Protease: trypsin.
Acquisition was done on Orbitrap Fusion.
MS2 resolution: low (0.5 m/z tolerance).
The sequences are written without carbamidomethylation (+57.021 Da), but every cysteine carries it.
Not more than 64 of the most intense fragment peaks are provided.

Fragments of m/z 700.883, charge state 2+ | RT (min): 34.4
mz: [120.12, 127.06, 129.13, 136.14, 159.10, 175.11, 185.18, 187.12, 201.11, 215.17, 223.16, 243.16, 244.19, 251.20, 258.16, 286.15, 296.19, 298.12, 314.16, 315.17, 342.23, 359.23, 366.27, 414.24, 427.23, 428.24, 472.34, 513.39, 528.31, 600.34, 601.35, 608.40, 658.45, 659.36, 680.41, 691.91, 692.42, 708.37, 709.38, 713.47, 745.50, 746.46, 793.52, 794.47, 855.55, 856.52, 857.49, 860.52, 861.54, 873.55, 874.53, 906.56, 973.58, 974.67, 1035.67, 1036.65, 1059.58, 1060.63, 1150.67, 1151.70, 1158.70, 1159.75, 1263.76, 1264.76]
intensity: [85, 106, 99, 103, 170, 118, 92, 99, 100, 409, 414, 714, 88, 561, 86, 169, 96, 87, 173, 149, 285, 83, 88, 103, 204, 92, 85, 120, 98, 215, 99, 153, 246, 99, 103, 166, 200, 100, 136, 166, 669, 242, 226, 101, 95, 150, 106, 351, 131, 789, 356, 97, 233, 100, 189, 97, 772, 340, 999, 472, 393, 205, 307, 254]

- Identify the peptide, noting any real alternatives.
  HLDEILQTIYR [fairly high, 95%]

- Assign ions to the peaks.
  175.11 is y1, 680.41 is y5, 793.52 is y6, 906.56 is y7, 1035.67 is y8, 1150.67 is y9, 1263.76 is y10, 251.20 is b2, 366.27 is b3, 608.40 is b5, 223.16 is a2, 691.91 is precursor-H2O²⁺, 136.14 is imm(Y), 794.47 is y6 isotope, 1036.65 is y8 isotope, 1151.70 is y9 isotope, 1264.76 is y10 isotope

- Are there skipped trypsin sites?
  No missed sites.

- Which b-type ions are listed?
  b2, b3 and b5.

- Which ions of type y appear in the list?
  y1, y5, y6, y7, y8, y9 and y10.

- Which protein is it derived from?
  Ornithine cyclodeaminase (Nmar_0863, A9A1C4), residues 62 to 72.